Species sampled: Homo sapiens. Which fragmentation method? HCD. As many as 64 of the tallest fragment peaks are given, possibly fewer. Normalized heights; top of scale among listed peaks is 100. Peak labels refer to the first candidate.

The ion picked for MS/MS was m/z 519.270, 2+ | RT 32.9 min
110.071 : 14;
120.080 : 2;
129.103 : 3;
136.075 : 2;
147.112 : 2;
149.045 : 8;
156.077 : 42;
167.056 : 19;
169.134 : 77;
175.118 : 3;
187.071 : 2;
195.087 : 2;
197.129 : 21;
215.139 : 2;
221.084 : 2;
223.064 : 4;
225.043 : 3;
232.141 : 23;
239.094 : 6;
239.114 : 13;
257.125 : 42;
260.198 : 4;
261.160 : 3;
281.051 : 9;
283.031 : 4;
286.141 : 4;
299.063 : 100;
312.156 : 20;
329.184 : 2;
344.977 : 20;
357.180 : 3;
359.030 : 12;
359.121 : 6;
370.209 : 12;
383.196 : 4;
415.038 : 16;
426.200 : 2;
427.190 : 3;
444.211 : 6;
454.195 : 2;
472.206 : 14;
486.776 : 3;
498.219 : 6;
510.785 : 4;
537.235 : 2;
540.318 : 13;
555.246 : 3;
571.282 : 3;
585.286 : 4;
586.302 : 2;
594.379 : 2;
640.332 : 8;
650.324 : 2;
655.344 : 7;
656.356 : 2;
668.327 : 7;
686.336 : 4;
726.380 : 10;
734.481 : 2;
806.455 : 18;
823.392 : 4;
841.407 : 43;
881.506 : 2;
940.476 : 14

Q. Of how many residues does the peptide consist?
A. Residues: 10.

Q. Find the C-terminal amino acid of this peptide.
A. That is histidine (H).

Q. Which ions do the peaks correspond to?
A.
ion	m/z
a_2	169.13
y_8	841.41
y_2	257.13
y_1	156.08
b_2	197.13
b_3	312.16
imm. H	110.07
y_9	940.48
y_5	540.32
y_2-H2O	239.11
y_3	370.21
y_7	726.38
a_7	640.33
b_7	668.33
y_6	655.34
b_5	498.22
int DADG	359.12
int VDA	286.14
y_8-H2O	823.39
b_4	383.20
int ADGL	357.18
b_6	555.25
int IT	215.14
int DA	187.07
b_6-H2O	537.24

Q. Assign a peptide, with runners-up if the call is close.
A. PVDADGLITH (confidence 0.99)

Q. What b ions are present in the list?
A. b2, b3, b4, b5, b6 and b7.